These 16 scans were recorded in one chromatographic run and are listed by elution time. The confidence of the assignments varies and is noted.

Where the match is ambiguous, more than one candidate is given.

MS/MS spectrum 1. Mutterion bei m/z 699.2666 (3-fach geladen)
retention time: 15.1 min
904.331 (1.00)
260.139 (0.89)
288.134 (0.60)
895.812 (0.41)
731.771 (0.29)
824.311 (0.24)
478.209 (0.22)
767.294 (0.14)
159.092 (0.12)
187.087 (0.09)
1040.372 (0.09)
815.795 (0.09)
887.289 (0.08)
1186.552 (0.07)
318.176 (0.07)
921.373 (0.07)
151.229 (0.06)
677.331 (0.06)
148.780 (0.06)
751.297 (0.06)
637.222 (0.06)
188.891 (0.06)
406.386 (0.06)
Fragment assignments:
* 318.176 = y3+
* 478.209 = y4+
* 751.297 = y7+
* 1040.372 = y9+
* 731.771 = y13++
* 767.294 = y14++
* 824.311 = y15++
* 904.331 = y16++
* 288.134 = b2+
* 815.795 = y15-NH3++
* 895.812 = y16-NH3++
* 260.139 = a2+
* 159.092 = imm(W)
Suggested sequence: TWC(cam)NAGNNHC(cam)ETGDC(cam)GNK picked at isotope +1, good
Formula: C80H119N29O32S3
Share of listed intensity explained: 86%
Taxon: Psylliodes chrysocephalus

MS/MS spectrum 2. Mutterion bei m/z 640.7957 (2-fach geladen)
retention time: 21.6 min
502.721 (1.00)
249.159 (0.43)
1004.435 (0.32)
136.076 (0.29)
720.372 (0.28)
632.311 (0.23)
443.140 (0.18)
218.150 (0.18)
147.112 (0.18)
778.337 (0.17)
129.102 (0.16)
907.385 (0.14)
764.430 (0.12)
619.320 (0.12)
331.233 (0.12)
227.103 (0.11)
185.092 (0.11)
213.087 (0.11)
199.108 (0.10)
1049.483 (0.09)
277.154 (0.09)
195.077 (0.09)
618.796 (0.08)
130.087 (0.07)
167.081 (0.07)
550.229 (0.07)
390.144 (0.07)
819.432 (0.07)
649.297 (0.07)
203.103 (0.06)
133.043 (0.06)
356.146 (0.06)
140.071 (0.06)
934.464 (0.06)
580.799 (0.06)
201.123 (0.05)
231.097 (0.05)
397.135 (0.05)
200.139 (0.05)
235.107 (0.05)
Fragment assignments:
* 147.112 = y1+
* 218.150 = y2+
* 331.233 = y3+
* 619.320 = y5+
* 720.372 = y6+
* 819.432 = y7+
* 934.464 = y8+
* 1049.483 = y9+
* 231.097 = b2+
* 129.102 = y1-H2O+
* 130.087 = y1-NH3+
* 200.139 = y2-H2O+
* 201.123 = y2-NH3+
* 213.087 = b2-H2O+
* 443.140 = b4-H2O+
* 203.103 = a2+
* 390.144 = internal TC(cam)Q
* 133.043 = imm(C(cam))
Suggested sequence: ETDDVTC(cam)QLAK picked at isotope +1, firm
Formula: C51H86N14O22S
Share of listed intensity explained: 34%
Taxon: Psylliodes chrysocephalus

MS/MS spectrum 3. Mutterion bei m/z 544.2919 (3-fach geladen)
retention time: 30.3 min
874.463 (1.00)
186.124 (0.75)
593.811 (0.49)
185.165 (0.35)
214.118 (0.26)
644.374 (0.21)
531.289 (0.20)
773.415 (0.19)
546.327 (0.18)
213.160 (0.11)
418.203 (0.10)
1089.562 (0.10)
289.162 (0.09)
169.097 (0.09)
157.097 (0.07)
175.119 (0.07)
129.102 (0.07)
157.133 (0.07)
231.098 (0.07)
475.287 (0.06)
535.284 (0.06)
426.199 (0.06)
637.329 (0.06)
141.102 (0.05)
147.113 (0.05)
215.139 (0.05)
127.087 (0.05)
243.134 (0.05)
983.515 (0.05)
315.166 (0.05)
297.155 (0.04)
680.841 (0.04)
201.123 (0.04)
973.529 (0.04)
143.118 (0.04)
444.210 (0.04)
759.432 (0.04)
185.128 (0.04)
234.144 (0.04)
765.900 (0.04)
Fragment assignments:
* 175.119 = y1+
* 1089.562 = y9+
* 593.811 = y10++
* 637.329 = y11++
* 680.841 = y12++
* 765.900 = y14++
* 157.097 = b2+
* 773.415 = y6-NH3+
* 129.102 = a2+
Suggested sequence: VGLSSPPAMEHLVHR picked at isotope +1, firm
Formula: C71H116N22O20S
Share of listed intensity explained: 21%
Taxon: Psylliodes chrysocephalus

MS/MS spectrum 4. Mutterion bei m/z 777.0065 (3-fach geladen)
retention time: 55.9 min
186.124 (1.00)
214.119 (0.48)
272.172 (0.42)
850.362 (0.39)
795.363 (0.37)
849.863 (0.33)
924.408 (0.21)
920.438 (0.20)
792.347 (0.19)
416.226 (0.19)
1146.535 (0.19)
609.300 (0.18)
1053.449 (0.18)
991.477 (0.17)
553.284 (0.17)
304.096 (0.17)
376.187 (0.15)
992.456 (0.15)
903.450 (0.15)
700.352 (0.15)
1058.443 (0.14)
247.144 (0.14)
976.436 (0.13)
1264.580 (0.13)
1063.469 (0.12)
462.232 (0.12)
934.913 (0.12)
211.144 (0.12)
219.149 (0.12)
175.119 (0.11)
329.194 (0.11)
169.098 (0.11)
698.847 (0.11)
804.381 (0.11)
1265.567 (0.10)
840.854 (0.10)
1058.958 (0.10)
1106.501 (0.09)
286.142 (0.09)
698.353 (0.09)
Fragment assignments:
* 175.119 = y1+
* 272.172 = y2+
* 329.194 = y3+
* 416.226 = y4+
* 553.284 = y5+
* 700.352 = y6+
* 920.438 = y8+
* 991.477 = y9+
* 1106.501 = y10+
* 1264.580 = y12+
* 792.347 = y15++
* 849.863 = y16++
* 934.913 = y18++
* 214.119 = b2+
* 840.854 = y16-H2O++
* 186.124 = a2+
* 286.142 = internal DGL
* 304.096 = internal MDG
* 850.362 = y16++ isotope
Suggested sequence: NVMDGLN(deam)GFDGTDAGYFHSGPR picked at isotope +1, good
Formula: C100H142N28O35S
Share of listed intensity explained: 60%
Taxon: Psylliodes chrysocephalus

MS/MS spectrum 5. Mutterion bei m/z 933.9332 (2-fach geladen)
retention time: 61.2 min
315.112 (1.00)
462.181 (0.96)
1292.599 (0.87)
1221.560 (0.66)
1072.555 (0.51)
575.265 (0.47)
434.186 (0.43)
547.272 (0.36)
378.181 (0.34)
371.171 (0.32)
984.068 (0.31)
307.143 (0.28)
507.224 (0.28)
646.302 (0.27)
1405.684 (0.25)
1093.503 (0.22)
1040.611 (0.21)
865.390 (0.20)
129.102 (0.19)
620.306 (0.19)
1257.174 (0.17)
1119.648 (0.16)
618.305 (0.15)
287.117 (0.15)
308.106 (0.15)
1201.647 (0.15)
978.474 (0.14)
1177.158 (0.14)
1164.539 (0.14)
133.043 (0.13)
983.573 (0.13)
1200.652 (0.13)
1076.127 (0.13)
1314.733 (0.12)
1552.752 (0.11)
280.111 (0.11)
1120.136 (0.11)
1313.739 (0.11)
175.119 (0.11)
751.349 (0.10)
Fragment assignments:
* 307.143 = y2+
* 378.181 = y3+
* 507.224 = y4+
* 620.306 = y5+
* 751.349 = y6+
* 865.390 = y7+
* 978.474 = y8+
* 1093.503 = y9+
* 1164.539 = y10+
* 1221.560 = y11+
* 1292.599 = y12+
* 1405.684 = y13+
* 1552.752 = y14+
* 315.112 = b3+
* 462.181 = b4+
* 575.265 = b5+
* 646.302 = b6+
* 129.102 = y1-H2O+
* 287.117 = a3+
* 434.186 = a4+
* 547.272 = a5+
* 618.305 = a6+
* 280.111 = internal C(cam)F-CO
* 308.106 = internal C(cam)F
* 133.043 = imm(C(cam))
Suggested sequence: PGC(cam)FIAGADINMLEAC(cam)K, firm
Formula: C79H127N21O25S3
Share of listed intensity explained: 74%
Taxon: Psylliodes chrysocephalus

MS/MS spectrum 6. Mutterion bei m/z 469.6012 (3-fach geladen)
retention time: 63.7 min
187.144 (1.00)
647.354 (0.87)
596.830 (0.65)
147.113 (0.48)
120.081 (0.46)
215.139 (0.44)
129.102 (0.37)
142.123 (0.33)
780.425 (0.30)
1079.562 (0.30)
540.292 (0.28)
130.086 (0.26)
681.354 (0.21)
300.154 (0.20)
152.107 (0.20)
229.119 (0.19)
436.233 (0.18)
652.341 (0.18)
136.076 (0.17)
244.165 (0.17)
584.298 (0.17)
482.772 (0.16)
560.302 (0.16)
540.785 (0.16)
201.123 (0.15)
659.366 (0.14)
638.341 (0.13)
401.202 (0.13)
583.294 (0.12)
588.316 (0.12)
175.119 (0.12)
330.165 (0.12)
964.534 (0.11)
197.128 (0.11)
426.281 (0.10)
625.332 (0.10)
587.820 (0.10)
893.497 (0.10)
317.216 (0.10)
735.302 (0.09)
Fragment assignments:
* 147.113 = y1+
* 317.216 = y3+
* 681.354 = y6+
* 780.425 = y7+
* 893.497 = y8+
* 964.534 = y9+
* 482.772 = y9++
* 1079.562 = y10+
* 540.292 = y10++
* 596.830 = y11++
* 647.354 = y12++
* 215.139 = b2+
* 129.102 = y1-H2O+
* 130.086 = y1-NH3+
* 587.820 = y11-H2O++
* 588.316 = y11-NH3++
* 638.341 = y12-H2O++
* 197.128 = b2-H2O+
* 187.144 = a2+
* 201.123 = internal LD-CO
* 229.119 = internal LD
* 300.154 = internal LDA
* 330.165 = internal TLD
* 401.202 = internal TLDA
Suggested sequence: LTLDALVVENGLK + a sodium ion in place of a proton (+21.982 Da) (site open), good
Taxon: Psylliodes chrysocephalus

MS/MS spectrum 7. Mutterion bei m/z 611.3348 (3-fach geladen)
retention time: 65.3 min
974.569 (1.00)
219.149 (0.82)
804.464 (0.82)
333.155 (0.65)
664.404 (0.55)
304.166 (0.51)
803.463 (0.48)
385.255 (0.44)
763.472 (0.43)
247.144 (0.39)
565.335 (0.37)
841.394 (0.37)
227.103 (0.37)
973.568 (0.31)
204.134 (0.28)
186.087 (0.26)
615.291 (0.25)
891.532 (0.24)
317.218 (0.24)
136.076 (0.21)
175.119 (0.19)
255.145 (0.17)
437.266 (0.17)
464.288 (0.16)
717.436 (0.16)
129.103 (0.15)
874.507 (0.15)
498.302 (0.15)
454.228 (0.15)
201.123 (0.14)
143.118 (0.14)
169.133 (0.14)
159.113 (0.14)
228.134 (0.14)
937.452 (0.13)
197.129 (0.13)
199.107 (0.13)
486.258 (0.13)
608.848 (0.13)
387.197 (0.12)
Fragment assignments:
* 204.134 = y2+
* 317.218 = y3+
* 159.113 = y3++
* 464.288 = y4+
* 565.335 = y5+
* 664.404 = y6+
* 763.472 = y7+
* 891.532 = y8+
* 608.848 = y11++
* 486.258 = b5+
* 615.291 = b6+
* 841.394 = b8+
* 129.103 = y1-H2O+
* 874.507 = y8-NH3+
* 437.266 = y8-H2O++
* 973.568 = y9-NH3+
* 143.118 = a2+
* 454.228 = internal PEVQ
* 974.569 = y9-NH3+ isotope
Suggested sequence: LGSEVEPEVQVVTFIGK picked at isotope +1, firm
Formula: C83H135N19O27
Share of listed intensity explained: 45%
Taxon: Psylliodes chrysocephalus

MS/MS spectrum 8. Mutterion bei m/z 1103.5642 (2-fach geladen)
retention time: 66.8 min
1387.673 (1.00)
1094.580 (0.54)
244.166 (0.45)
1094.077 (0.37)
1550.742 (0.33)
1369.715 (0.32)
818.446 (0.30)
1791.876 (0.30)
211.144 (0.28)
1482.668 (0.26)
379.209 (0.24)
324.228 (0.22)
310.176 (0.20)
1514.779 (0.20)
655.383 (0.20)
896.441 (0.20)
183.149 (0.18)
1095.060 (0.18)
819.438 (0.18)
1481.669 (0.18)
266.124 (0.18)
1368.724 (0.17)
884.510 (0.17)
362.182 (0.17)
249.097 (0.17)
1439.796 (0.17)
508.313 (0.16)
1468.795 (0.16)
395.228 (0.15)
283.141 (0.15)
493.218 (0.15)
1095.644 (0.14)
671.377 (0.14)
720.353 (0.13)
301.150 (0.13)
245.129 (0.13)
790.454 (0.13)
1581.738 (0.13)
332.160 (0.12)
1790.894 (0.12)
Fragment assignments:
* 310.176 = y2+
* 1387.673 = y12+
* 1550.742 = y13+
* 245.129 = b2+
* 332.160 = b3+
* 655.383 = b6+
* 818.446 = b7+
* 790.454 = a7+
* 324.228 = internal PLL
* 395.228 = internal PSPL
* 508.313 = internal PSPLL
* 671.377 = internal PSPLLY
Suggested sequence: FPSPLLYPGETYNTTTIYK picked at isotope +1, good
Formula: C105H153N21O31
Share of listed intensity explained: 34%
Taxon: Psylliodes chrysocephalus

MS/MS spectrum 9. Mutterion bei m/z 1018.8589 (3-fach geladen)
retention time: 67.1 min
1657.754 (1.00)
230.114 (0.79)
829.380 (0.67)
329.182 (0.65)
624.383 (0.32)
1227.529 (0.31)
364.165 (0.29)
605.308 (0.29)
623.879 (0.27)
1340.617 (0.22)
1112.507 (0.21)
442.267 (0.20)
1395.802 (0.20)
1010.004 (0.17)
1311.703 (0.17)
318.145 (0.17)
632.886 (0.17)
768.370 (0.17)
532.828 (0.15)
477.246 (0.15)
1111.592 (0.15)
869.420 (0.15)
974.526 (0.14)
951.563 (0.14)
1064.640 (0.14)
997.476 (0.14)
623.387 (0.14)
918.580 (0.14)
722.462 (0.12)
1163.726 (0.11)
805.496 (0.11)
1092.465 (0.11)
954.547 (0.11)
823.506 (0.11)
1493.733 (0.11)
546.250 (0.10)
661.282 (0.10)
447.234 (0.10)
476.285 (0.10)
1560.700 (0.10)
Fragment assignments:
* 364.165 = y3+
* 477.246 = y4+
* 605.308 = y6+
* 768.370 = y7+
* 869.420 = y8+
* 997.476 = y9+
* 1112.507 = y10+
* 1227.529 = y11+
* 1340.617 = y12+
* 1560.700 = y14+
* 1657.754 = y15+
* 829.380 = y15++
* 230.114 = b2+
* 329.182 = b3+
* 442.267 = b4+
* 951.563 = b9+
* 476.285 = b9++
* 1064.640 = b10+
* 532.828 = b10++
* 632.886 = b12++
* 1395.802 = b13+
* 623.879 = b12-H2O++
* 318.145 = internal PGY
* 661.282 = internal PGYLDD
* 624.383 = b12-H2O++ isotope
Suggested sequence: TQVIGKPNLLVTMPGYLDDQTYGALGC(cam)K picked at isotope +2, firm
Formula: C135H218N34O42S2
Share of listed intensity explained: 79%
Taxon: Psylliodes chrysocephalus

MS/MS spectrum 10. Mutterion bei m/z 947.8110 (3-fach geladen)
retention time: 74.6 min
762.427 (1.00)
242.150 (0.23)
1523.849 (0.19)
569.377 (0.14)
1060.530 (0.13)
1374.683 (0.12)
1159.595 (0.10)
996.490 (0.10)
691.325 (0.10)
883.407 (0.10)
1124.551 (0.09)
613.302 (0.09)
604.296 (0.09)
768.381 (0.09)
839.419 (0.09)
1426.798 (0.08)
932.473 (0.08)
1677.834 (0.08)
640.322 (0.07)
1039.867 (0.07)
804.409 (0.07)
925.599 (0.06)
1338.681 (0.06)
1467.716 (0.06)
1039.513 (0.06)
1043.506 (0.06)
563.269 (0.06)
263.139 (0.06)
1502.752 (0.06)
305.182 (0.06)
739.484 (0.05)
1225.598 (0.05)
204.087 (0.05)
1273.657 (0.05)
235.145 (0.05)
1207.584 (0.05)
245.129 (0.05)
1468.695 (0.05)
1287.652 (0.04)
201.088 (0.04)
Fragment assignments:
* 305.182 = y3+
* 563.269 = y5+
* 691.325 = y6+
* 804.409 = y7+
* 932.473 = y8+
* 1060.530 = y9+
* 1159.595 = y10+
* 1287.652 = y11+
* 1374.683 = y12+
* 1502.752 = y13+
* 640.322 = b5+
* 768.381 = b6+
* 883.407 = b7+
* 996.490 = b8+
* 1124.551 = b9+
* 1225.598 = b10+
* 613.302 = b10++
* 1338.681 = b11+
* 1043.506 = y9-NH3+
* 1207.584 = b10-H2O+
* 604.296 = b10-H2O++
* 242.150 = internal LQ
Suggested sequence: HQNFLQDLQTLQSQVQQIQEESAK picked at isotope +1, firm
Formula: C121H194N36O43
Share of listed intensity explained: 46%
Taxon: Psylliodes chrysocephalus

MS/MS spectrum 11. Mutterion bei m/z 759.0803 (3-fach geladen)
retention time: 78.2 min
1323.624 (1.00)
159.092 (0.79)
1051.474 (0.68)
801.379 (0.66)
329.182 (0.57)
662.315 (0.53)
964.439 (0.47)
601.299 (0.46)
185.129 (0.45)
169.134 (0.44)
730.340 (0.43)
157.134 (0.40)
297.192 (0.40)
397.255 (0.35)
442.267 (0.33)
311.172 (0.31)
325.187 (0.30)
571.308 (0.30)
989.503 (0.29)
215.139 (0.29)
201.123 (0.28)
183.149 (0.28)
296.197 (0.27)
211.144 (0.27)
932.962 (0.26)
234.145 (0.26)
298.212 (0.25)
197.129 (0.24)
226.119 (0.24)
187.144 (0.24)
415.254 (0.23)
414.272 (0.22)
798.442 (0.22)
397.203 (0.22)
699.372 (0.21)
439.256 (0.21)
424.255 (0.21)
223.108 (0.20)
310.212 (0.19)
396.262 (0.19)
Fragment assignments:
* 1323.624 = y10+
* 662.315 = y10++
* 226.119 = b3+
* 325.187 = b4+
* 424.255 = b5+
* 297.192 = a4+
* 396.262 = a5+
Suggested sequence: AGPVVTITVIPC(cam)FLYDHMIK picked at isotope +1, tentative

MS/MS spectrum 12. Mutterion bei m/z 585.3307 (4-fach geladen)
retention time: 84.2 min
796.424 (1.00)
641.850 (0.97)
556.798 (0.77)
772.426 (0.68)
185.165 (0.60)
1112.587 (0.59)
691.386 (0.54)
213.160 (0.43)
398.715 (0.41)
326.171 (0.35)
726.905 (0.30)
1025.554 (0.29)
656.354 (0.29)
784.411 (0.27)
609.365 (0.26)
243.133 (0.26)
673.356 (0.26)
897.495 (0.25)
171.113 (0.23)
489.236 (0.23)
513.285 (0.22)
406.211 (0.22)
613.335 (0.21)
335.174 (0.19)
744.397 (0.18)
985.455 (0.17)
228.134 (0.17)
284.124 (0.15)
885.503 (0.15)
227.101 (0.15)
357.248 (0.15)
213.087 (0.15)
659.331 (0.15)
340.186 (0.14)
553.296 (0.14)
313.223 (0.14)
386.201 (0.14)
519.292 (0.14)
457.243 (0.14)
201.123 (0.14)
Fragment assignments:
* 335.174 = y3+
* 406.211 = y4+
* 519.292 = y5+
* 656.354 = y6+
* 784.411 = y7+
* 897.495 = y8+
* 1025.554 = y10+
* 513.285 = y10++
* 1112.587 = y11+
* 556.798 = y11++
* 613.335 = y12++
* 641.850 = y13++
* 691.386 = y14++
* 726.905 = y15++
* 213.160 = b2+
* 609.365 = b6+
* 772.426 = b7+
* 885.503 = b8+
* 185.165 = a2+
* 171.113 = internal VA
* 201.123 = internal IS
* 213.087 = internal PD
* 228.134 = internal AVG
* 284.124 = internal APD
* 326.171 = internal PDL
* 489.236 = internal PDLY
* 673.356 = internal PDLYIA
Suggested sequence: IVAPDLYIAVGISGAIQHLAGMK picked at isotope +1, firm
Formula: C107H177N27O29S
Share of listed intensity explained: 74%
Taxon: Psylliodes chrysocephalus

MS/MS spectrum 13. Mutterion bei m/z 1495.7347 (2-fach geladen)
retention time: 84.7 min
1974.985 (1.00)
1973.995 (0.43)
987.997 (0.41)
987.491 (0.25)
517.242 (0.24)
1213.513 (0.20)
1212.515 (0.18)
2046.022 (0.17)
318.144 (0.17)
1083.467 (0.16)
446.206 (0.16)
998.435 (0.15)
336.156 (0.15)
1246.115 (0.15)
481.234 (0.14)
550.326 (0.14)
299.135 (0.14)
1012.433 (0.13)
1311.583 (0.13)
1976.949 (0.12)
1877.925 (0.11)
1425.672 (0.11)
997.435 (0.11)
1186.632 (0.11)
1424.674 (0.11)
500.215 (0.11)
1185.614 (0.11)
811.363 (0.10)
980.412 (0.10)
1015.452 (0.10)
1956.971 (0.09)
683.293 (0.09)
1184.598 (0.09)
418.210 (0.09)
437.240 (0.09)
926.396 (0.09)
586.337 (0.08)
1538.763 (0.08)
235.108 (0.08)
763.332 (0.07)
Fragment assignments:
* 481.234 = y4+
* 811.363 = y8+
* 1012.433 = y10+
* 1083.467 = y11+
* 1212.515 = y12+
* 1311.583 = y13+
* 1424.674 = y14+
* 1973.995 = y19+
* 987.491 = y19++
* 235.108 = b2+
* 336.156 = b3+
* 683.293 = b6+
* 1015.452 = b9+
* 1956.971 = y19-NH3+
* 318.144 = b3-H2O+
* 926.396 = b8-H2O+
* 997.435 = b9-H2O+
* 998.435 = b9-NH3+
* 2046.022 = b19-H2O+
* 299.135 = internal PSN
* 437.240 = internal PPLE
* 446.206 = internal PSNF
* 517.242 = internal PSNFA
* 550.326 = internal PPLEI
* 987.997 = y19++ isotope
* 1213.513 = y12+ isotope
* 1425.672 = y14+ isotope
* 1974.985 = y19+ isotope
Suggested sequence: SFTYPSNFAPPLEILVEASNGASDYGNK picked at isotope +2, good
Formula: C135H198N32O45
Share of listed intensity explained: 81%
Taxon: Psylliodes chrysocephalus

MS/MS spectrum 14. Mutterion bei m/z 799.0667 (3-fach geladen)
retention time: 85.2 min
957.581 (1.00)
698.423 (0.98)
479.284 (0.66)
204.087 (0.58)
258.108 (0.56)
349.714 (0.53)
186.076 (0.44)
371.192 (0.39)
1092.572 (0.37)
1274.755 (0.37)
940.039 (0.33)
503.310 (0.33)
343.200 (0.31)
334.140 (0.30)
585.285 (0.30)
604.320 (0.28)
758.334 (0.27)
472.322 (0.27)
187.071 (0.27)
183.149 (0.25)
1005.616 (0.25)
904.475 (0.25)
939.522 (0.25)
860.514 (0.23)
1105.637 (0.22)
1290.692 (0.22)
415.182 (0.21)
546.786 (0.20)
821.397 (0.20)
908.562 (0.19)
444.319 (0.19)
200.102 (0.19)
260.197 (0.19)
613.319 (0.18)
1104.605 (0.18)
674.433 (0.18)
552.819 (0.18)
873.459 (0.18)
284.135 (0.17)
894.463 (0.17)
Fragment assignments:
* 260.197 = y2+
* 444.319 = y4+
* 674.433 = y6+
* 860.514 = y7+
* 479.284 = y8++
* 552.819 = y9++
* 1290.692 = y11+
* 343.200 = b4+
* 758.334 = b8+
Suggested sequence: ITGANDGEAQFGEFPWMVAILK picked at isotope +1, good
Formula: C110H164N26O32S
Share of listed intensity explained: 19%
Taxon: Psylliodes chrysocephalus

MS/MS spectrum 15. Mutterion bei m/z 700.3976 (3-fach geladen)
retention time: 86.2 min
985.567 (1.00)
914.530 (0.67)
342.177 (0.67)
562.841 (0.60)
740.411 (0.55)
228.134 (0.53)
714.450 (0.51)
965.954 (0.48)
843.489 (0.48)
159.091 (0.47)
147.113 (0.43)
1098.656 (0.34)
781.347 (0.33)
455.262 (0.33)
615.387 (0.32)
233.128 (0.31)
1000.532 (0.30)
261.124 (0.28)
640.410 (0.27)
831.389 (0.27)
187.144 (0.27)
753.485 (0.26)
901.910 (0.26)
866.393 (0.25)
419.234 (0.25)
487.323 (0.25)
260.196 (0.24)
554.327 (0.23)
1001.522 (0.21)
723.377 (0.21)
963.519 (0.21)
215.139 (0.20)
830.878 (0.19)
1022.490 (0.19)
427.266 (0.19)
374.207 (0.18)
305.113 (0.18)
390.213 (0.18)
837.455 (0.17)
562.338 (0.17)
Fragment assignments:
* 147.113 = y1+
* 260.196 = y2+
* 187.144 = y3++
* 487.323 = y4+
* 615.387 = y5+
* 714.450 = y6+
* 843.489 = y7+
* 914.530 = y8+
* 985.567 = y9+
* 1098.656 = y10+
* 228.134 = b2+
* 342.177 = b3+
* 455.262 = b4+
* 554.327 = b5+
* 740.411 = b6+
* 837.455 = b7+
* 1000.532 = b8+
* 723.377 = b6-NH3+
* 427.266 = a4+
* 233.128 = internal PY-CO
* 261.124 = internal PY
* 374.207 = internal PYI
* 159.091 = imm(W)
Suggested sequence: LNNIVWPYIAAEVQNIIK picked at isotope +1, firm
Formula: C99H156N24O26
Share of listed intensity explained: 66%
Taxon: Psylliodes chrysocephalus

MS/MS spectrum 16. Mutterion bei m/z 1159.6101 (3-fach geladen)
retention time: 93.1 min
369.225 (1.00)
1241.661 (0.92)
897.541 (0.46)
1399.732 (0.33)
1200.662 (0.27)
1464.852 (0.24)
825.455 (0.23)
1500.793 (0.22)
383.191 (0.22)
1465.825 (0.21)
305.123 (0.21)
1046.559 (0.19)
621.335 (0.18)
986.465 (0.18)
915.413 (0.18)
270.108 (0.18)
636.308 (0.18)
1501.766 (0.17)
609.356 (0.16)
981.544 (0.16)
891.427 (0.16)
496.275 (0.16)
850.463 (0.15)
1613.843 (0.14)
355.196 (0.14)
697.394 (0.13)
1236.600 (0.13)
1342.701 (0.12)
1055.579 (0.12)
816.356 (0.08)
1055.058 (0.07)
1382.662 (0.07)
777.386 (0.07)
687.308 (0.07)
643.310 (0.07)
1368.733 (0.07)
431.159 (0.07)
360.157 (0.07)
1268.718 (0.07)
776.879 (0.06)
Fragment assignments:
* 369.225 = y3+
* 697.394 = y6+
* 825.455 = y8+
* 981.544 = y10+
* 1241.661 = y12+
* 621.335 = y12++
* 1342.701 = y13+
* 1399.732 = y14+
* 1500.793 = y15+
* 1613.843 = y16+
* 1055.058 = y21++
* 360.157 = b3+
* 636.308 = b5+
* 1046.559 = y21-NH3++
* 1368.733 = y27-NH3++
* 891.427 = b8-H2O+
* 1236.600 = b11-H2O+
* 270.108 = internal PGD
* 383.191 = internal LPGD
* 496.275 = internal PGDLI
* 609.356 = internal PGDLIL
Suggested sequence: MVEYLSSVMTLLPGDLILTGTPYGVGASQIPPR picked at isotope +1, good
Formula: C157H255N37O47S2
Share of listed intensity explained: 63%
Taxon: Psylliodes chrysocephalus

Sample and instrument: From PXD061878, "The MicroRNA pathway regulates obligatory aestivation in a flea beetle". The material is from Psylliodes chrysocephalus. Sample details: material: whole body, adult females (pool of 4). enzyme=trypsin. Fragmentation by HCD; spectra measured on Q Exactive.